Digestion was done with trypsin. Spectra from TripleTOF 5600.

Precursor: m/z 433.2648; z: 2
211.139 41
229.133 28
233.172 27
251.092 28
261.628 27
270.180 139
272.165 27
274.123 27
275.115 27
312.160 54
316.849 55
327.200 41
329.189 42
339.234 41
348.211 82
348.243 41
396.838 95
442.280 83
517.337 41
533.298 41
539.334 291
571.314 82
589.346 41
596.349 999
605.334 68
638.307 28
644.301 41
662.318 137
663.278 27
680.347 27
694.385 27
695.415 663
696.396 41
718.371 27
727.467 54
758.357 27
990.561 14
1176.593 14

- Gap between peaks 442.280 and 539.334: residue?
  Difference 97.054, in line with proline (P) (residue mass 97.053).

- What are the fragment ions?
  - 270.180: b3+
- 272.165: y2+
- 312.160: y3-NH3+
- 327.200: b4+
- 329.189: y3+
- 348.211: y7++
- 442.280: y4+
- 539.334: y5+
- 596.349: y6+
- 695.415: y7+

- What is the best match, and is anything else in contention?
  GIVGPLGPR
Assignment confidence: confident, 99%